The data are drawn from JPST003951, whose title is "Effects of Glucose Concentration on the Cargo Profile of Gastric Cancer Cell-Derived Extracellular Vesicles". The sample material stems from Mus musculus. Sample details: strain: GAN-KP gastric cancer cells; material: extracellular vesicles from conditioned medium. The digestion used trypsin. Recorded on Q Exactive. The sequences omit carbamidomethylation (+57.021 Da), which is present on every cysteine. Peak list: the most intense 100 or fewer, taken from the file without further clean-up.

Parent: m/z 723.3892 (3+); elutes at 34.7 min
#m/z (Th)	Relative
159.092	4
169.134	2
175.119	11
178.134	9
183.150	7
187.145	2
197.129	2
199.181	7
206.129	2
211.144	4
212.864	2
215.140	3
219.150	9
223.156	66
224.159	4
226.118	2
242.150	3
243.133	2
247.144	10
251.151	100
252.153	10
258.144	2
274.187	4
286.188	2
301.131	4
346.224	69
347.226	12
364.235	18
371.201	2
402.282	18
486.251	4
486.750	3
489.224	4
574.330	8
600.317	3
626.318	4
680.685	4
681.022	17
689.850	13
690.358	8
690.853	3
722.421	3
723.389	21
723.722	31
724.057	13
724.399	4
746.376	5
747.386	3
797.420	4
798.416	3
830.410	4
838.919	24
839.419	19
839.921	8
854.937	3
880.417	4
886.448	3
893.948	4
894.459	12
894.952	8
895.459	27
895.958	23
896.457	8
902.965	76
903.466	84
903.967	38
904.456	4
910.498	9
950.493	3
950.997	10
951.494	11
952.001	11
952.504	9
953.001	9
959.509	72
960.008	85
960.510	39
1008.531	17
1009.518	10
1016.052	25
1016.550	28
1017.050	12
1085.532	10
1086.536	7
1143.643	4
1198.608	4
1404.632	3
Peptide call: HLLPLTDRVDSFNEEVRK
P(correct): 90%
Other contenders: none
PTMs: none; Chemical formula: C95H154N28O30; Calculated monoisotopic mass: 2167.1386 Da; Taxon: Mus musculus; Measured neutral mass: 2167.146 Da
Explained peaks:
mz,ion
183.150,int. LP-28
187.145,int. LT-28
197.129,int. LT-18
211.144,int. LP
215.140,int. LT
223.156,a2
224.159,a2 isotope
251.151,b2
252.153,b2 isotope
286.188,y2-17
346.224,b3-18
347.226,b3-18 isotope
364.235,b3
402.282,y3
689.850,y11^2+
690.358,y11^2+ isotope
690.853,y11^2+ 2nd isotope
723.389,parent^3+
723.722,parent^3+ isotope
724.057,parent^3+ 2nd isotope
746.376,b13-17^2+
893.948,y15-18^2+
894.459,y15-17^2+
902.965,y15^2+
903.466,y15^2+ isotope
903.967,y15^2+ 2nd isotope
904.456,y7-17
950.493,y16-18^2+
950.997,y16-17^2+
951.494,y16-17^2+ isotope
952.001,y16-17^2+ 2nd isotope
952.504,y16-17^2+ 3rd isotope
959.509,y16^2+
960.008,y16^2+ isotope
960.510,y16^2+ 2nd isotope
1016.052,y17^2+
1016.550,y17^2+ isotope
1017.050,y17^2+ 2nd isotope